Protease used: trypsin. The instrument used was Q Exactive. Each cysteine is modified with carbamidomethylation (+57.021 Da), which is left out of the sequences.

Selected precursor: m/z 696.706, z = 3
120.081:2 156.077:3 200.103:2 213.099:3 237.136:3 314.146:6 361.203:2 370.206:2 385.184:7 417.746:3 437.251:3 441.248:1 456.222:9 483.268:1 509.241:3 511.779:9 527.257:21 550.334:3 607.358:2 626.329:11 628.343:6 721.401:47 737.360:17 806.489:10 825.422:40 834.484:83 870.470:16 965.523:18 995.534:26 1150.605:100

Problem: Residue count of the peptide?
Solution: The peptide is 23 residues long.

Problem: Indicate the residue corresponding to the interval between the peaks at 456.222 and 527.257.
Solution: Gap of 71.035 observed, consistent with residue mass 71.037 for alanine (A).

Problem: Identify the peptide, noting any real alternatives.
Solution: HVTVIGGGLMGAGIAQVAAATGH
Estimated confidence: very strong

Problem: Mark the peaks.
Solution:
m/z 1150.605: b13
m/z 834.484: b9
m/z 721.401: b8
m/z 825.422: y9
m/z 995.534: y11
m/z 527.257: y6
m/z 965.523: b10
m/z 737.360: y8-NH3
m/z 626.329: y7
m/z 806.489: a9
m/z 456.222: y5
m/z 511.779: b11^2
m/z 385.184: y4
m/z 314.146: y3
m/z 417.746: b9^2
m/z 213.099: y2
m/z 437.251: b4
m/z 550.334: b5
m/z 156.077: y1
m/z 237.136: b2
m/z 607.358: b6
m/z 361.203: b8^2
m/z 200.103: internal-AQ
m/z 370.206: internal-GIAQ
m/z 483.268: b10^2

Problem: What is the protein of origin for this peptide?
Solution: Hydroxyacyl-coenzyme A dehydrogenase, mitochondrial (HADH, Q16836), residues 29 to 51.

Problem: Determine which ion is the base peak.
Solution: That peak, m/z 1150.605, is b13: the first 13 residues (HVTVIGGGLMGAG), charge 1+.